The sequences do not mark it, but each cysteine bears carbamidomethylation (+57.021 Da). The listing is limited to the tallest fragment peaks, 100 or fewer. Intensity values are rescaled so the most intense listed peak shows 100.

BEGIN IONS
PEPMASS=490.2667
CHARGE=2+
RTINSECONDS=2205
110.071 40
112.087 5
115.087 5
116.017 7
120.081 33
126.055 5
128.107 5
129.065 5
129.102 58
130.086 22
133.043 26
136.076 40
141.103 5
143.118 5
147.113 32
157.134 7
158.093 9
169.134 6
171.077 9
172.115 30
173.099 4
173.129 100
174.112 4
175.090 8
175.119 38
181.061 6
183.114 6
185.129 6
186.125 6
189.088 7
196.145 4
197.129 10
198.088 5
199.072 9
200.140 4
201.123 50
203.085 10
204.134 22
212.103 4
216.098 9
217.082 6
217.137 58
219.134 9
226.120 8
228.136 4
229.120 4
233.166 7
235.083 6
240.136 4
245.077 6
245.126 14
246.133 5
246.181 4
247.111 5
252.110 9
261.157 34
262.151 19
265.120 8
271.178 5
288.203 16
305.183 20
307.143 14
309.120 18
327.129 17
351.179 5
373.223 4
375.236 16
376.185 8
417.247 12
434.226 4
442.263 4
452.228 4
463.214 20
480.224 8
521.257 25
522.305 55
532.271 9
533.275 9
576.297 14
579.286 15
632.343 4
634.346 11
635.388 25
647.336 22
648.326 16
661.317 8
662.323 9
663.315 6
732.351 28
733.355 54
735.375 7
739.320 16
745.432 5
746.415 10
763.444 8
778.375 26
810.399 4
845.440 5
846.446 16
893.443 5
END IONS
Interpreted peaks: 175.119 (y1 +R), 262.151 (y2 +S), 375.236 (y3 +I), 522.305 (y4 +F), 635.388 (y5 +I), 763.444 (y6 +Q), 217.082 (b2 +ES), 158.093 (y1-NH3), 245.126 (y2-NH3), 745.432 (y6-H2O), 746.415 (y6-NH3), 373.223 (y6-H2O^2), 199.072 (b2-H2O), 327.129 (b3-H2O), 189.088 (a2), 112.087 (immonium R-NH3), 120.081 (immonium F)
First choice: ESQIFISR (99%)
Chemical formula: C43H70N12O14 | Calculated monoisotopic mass: 978.5134 Da | Precursor mass error: +5.5 ppm | Share of listed intensity explained: 19% | Backbone bonds with an ion: 6 of 7 | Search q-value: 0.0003 | Observed mass: 978.519 Da | Residues whose order the peaks leave open: E1-S2
Likely co-fragmented peptide: DLNHVCVISETGK, 3+, precursor 491.24. Ions: 147.113 (y1), 204.134 (y2), 229.120 (b2), 305.183 (y3), 434.226 (y4), 480.224 (b4), 521.257 (y5), 579.286 (b5), 739.320 (b6), 893.443 (y8)

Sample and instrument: Origin (species): Oryctolagus cuniculus. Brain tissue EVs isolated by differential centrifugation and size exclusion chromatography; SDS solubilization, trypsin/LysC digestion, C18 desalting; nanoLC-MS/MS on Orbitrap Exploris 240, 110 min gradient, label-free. Conditions of this sample: material: brain-derived extracellular vesicles. The proteins underwent trypsin digestion. Measurements were performed with Orbitrap Exploris 240 as the instrument.